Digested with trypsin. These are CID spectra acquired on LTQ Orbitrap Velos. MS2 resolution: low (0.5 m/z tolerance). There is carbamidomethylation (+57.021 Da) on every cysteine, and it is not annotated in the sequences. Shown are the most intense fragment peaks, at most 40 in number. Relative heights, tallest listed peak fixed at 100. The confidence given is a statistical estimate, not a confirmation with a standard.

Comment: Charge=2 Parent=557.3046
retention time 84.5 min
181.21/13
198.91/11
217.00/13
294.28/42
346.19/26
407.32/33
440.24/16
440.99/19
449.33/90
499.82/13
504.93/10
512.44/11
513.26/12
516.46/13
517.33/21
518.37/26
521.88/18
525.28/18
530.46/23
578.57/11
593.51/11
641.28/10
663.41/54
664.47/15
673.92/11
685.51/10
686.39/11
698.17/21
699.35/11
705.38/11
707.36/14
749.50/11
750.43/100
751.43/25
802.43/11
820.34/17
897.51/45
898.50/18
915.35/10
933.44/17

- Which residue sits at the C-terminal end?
  R, arginine.

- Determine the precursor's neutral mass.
  First m/z − 1.00728, then × 2: 1112.595 Da.

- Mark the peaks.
  181.21 y1 +R[Label:13C(6)]; 294.28 y2 +L; 407.32 y3 +I; 663.41 y5 +QQ; 750.43 y6 +S; 897.51 y7 +F; 449.33 y7(2+); 499.82 y8(2+) +T; 217.00 b2 +DT; 707.36 b6; 820.34 b7 +I; 933.44 b8 +L; 518.37 y4-NH3; 346.19 b3-H2O; 802.43 b7-H2O; 915.35 b8-H2O; 664.47 y5+i; 751.43 y6+i; 898.50 y7+i

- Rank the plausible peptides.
  1. DTFSQQILR[Label:13C(6)] (confidence 0.99)

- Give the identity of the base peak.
  The peak at m/z 750.43 belongs to y6, i.e. the last 6 residues (SQQILR), charge 1+.

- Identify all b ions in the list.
  b2, b6, b7 and b8.

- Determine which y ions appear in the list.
  y1, y2, y3, y5, y6, y7 and y8.

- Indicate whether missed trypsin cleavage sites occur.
  None.